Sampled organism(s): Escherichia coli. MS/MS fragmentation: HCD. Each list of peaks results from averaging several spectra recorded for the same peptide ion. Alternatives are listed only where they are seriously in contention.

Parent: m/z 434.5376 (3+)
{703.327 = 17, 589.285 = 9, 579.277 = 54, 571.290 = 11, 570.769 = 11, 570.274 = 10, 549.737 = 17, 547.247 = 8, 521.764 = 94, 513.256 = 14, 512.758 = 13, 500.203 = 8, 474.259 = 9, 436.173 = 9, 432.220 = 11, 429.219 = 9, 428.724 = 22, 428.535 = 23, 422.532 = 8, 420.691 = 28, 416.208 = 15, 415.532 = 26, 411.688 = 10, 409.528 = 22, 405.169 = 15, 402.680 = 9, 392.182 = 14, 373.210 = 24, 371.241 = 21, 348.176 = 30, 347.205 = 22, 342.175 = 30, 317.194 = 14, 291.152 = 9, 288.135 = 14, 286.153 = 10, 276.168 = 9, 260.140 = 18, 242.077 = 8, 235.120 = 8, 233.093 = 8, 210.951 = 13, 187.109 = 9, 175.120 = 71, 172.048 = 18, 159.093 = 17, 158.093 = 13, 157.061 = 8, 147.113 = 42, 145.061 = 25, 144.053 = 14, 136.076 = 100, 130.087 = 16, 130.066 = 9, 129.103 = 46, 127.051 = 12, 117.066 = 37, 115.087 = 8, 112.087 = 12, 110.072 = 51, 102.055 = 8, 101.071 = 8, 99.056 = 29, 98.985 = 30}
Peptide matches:
1) GSDWREHSATR	0.99
Modified residues: none; Monoisotopic mass: 1300.5909 Da; Backbone bonds with an ion: 8 of 10; From protein: Fe(3+) dicitrate transport protein FecA (fecA, P13036); Position in protein: 302-312; Taxon: Escherichia coli
Assignments:
102.055,imm(E)
110.072,imm(H)
112.087,imm(R-NH3)
117.066,a2
127.051,b2-H2O
145.061,b2
158.093,y1-NH3
159.093,imm(W)
175.120,y1
242.077,b3-H2O
276.168,y2
286.153,y5++
347.205,y3
348.176,y8+++
415.532,y10+++
428.535,parent-H2O+++
428.724,y7++
429.219,y7++ 13C
512.758,y8-H2O++
513.256,y8-NH3++
521.764,y8++
570.274,y9-H2O++
570.769,y9-NH3++
579.277,y9++